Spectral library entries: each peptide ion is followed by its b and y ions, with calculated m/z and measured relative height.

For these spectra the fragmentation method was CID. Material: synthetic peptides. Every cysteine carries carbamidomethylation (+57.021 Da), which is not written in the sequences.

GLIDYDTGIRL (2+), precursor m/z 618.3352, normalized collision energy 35
280.182 | 1 "y5++";
284.197 | 134 "b3+";
288.203 | 609 "y2+";
399.224 | 130 "b4+";
401.287 | 87 "y3+";
419.227 | 7 "y7++";
458.309 | 210 "y4+";
476.740 | 7 "y8++";
533.282 | 555 "y9++";
552.788 | 999 "b10++";
559.356 | 210 "y5+";
562.287 | 255 "b5+";
589.824 | 12 "y10++";
674.383 | 402 "y6+";
677.314 | 154 "b6+";
778.362 | 136 "b7+";
835.383 | 75 "b8+";
837.446 | 337 "y7+";
948.467 | 596 "b9+";
952.473 | 659 "y8+";
1065.557 | 122 "y9+";
1104.568 | 36 "b10+"

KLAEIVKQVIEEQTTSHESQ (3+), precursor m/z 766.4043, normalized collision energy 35
234.108 | 22 "y2+";
242.186 | 14 "b2+";
278.179 | 6 "b5++";
294.125 | 5 "y5++";
313.223 | 17 "b3+";
363.151 | 13 "y3+";
391.760 | 7 "b7++";
395.172 | 9 "y7++";
442.266 | 28 "b4+";
455.790 | 27 "b8++";
459.202 | 10 "y8++";
500.210 | 50 "y4+";
505.324 | 63 "b9++";
523.723 | 12 "y9++";
555.350 | 68 "b5+";
561.866 | 121 "b10++";
587.242 | 84 "y5+";
588.244 | 35 "y10++";
626.387 | 104 "b11++";
644.786 | 9 "y11++";
654.419 | 152 "b6+";
688.290 | 209 "y6+";
690.909 | 127 "b12++";
694.320 | 52 "y12++";
754.938 | 534 "b13++";
758.350 | 95 "y13++";
782.513 | 48 "b7+";
789.337 | 177 "y7+";
805.462 | 144 "b14++";
822.397 | 34 "y14++";
871.931 | 103 "y15++";
899.501 | 68 "b16++";
910.572 | 34 "b8+";
917.396 | 80 "y8+";
928.473 | 56 "y16++";
968.031 | 156 "b17++";
992.995 | 30 "y17++";
1009.640 | 46 "b9+";
1028.513 | 260 "y18++";
1032.552 | 460 "b18++";
1046.438 | 87 "y9+";
1076.068 | 999 "b19++";
1085.055 | 267 "y19++";
1122.724 | 45 "b10+";
1175.481 | 132 "y10+";
1251.767 | 22 "b11+";
1288.565 | 59 "y11+";
1380.810 | 13 "b12+";
1387.634 | 45 "y12+";
1508.868 | 2 "b13+";
1515.692 | 4 "y13+";
1609.916 | 1 "b14+";
1643.787 | 2 "y14+";
1710.964 | 1 "b15+";
1797.996 | 1 "b16+"

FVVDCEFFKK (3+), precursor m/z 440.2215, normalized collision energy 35
147.113 | 9 "y1+";
211.642 | 1 "y3++";
247.144 | 359 "b2+";
275.208 | 5 "y2+";
285.176 | 13 "y4++";
346.213 | 18 "b3+";
349.697 | 2 "y5++";
422.276 | 46 "y3+";
429.713 | 207 "y6++";
461.239 | 20 "b4+";
536.760 | 999 "y8++";
569.345 | 23 "y4+";
586.294 | 391 "y9++";
586.776 | 391 "b9++";
621.270 | 6 "b5+";
698.387 | 8 "y5+";
750.313 | 10 "b6+";
858.418 | 14 "y6+";
897.381 | 2 "b7+";
973.445 | 6 "y7+";
1044.450 | 2 "b8+";
1072.513 | 1 "y8+"